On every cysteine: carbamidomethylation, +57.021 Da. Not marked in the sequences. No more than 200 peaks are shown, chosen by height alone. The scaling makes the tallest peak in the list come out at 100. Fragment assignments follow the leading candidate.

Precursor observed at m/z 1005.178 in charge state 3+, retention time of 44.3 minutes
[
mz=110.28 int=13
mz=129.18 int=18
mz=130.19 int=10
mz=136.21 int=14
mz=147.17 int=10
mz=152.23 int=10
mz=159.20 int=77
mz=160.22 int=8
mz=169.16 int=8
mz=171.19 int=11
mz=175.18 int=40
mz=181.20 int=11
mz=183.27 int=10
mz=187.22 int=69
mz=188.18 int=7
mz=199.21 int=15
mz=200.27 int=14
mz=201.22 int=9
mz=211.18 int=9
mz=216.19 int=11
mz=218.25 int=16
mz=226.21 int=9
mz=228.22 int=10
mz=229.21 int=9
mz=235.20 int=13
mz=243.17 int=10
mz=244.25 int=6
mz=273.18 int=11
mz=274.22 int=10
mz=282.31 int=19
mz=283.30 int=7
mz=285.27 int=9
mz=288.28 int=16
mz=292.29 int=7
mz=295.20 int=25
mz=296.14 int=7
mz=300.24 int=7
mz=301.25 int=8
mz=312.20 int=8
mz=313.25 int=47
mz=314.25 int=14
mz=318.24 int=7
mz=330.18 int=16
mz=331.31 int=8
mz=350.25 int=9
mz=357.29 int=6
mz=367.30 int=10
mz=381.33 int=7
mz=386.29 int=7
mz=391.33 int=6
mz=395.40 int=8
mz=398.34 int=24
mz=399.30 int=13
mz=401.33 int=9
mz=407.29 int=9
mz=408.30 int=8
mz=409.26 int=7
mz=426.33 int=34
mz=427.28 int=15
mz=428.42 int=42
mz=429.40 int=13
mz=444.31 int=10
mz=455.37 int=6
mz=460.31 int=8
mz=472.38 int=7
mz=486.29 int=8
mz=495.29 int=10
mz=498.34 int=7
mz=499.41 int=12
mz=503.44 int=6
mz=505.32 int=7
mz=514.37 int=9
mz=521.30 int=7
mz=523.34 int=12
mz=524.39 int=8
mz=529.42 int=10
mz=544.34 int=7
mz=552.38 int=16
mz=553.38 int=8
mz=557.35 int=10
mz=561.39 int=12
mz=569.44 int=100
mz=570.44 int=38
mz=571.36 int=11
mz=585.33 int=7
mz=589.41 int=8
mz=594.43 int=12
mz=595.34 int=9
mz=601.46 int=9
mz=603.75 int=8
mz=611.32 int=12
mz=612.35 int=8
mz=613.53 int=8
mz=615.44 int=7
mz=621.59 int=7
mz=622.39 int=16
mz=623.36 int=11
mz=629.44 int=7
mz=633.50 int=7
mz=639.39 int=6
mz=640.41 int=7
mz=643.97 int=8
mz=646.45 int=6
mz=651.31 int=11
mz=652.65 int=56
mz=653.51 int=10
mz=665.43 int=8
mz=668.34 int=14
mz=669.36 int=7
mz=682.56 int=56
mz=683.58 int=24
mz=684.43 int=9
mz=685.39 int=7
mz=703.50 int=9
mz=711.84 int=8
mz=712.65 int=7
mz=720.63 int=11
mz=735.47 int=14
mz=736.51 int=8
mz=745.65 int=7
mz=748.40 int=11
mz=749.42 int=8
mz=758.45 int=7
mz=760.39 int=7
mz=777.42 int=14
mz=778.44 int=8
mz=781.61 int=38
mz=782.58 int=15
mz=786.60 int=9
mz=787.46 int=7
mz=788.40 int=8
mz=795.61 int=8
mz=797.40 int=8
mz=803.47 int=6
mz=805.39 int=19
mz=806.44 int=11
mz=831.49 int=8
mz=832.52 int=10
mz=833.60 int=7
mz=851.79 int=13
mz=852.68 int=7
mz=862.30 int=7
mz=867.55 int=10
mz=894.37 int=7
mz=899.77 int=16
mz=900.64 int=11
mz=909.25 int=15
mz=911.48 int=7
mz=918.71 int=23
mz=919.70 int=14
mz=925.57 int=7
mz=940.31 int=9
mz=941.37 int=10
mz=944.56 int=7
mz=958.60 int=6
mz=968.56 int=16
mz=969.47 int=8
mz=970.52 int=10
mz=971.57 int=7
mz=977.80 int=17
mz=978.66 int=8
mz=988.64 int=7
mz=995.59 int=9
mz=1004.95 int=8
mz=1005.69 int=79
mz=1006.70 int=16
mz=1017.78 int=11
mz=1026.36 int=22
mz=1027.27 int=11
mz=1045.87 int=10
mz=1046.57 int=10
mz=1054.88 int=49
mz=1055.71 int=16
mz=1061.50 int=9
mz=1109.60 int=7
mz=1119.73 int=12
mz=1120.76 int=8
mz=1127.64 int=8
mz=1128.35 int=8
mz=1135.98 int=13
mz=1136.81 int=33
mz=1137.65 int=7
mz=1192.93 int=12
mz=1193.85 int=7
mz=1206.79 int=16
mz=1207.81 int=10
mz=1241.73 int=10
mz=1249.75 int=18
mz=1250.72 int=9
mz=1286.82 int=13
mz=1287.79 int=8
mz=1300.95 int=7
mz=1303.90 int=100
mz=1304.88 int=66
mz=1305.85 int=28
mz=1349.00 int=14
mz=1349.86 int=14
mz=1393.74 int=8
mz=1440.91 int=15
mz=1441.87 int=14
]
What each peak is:
mz,ion
175.18,y(1)
288.28,y(2)
401.33,y(3)
472.38,y(4)
569.44,y(5)
682.56,y(6)
781.61,y(7)
391.33,y(7)^2
918.71,y(8)
1119.73,y(10)
1206.79,y(11)
1303.90,y(12)
652.65,y(12)^2
1440.91,y(13)
851.79,y(15)^2
909.25,y(16)^2
977.80,y(17)^2
1026.36,y(18)^2
1054.88,y(19)^2
1192.93,y(21)^2
1249.75,y(22)^2
1349.00,y(24)^2
187.22,b(2)
318.24,b(3)
455.37,y(4)-NH3
552.38,y(5)-NH3
988.64,y(9)-NH3
1286.82,y(12)-NH3
169.16,b(2)-H2O
300.24,b(3)-H2O
498.34,b(5)-H2O
159.20,a(2)
110.28,imm H
136.21,imm Y
553.38,y(5)-NH3 iso1
570.44,y(5) iso1
683.58,y(6) iso1
782.58,y(7) iso1
919.70,y(8) iso1
1120.76,y(10) iso1
1207.81,y(11) iso1
1287.79,y(12)-NH3 iso1
1304.88,y(12) iso1
1441.87,y(13) iso1
Sequences that fit:
1. SVMPTNLYGPHDNFHPSNSHVIPALLR: very high
Theoretical neutral mass: 3012.5028 Da | Matched intensity: 39% | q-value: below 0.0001 | From protein: GDP-L-fucose synthase (fcl, P32055) | Location: 160-186 | Protein's organism: Escherichia coli | Measured neutral mass: 3012.512 Da

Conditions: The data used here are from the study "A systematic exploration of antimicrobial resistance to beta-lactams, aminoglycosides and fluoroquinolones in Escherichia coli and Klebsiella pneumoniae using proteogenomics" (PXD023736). The biological material was derived from Escherichia coli. Sample conditions: material: cell pellet; medium: Mueller-Hinton II broth; time: overnight culture. Digestion enzyme: trypsin. Which instrument and fragmentation? Orbitrap Fusion Lumos and HCD. MS2 resolution: low (0.5 m/z tolerance).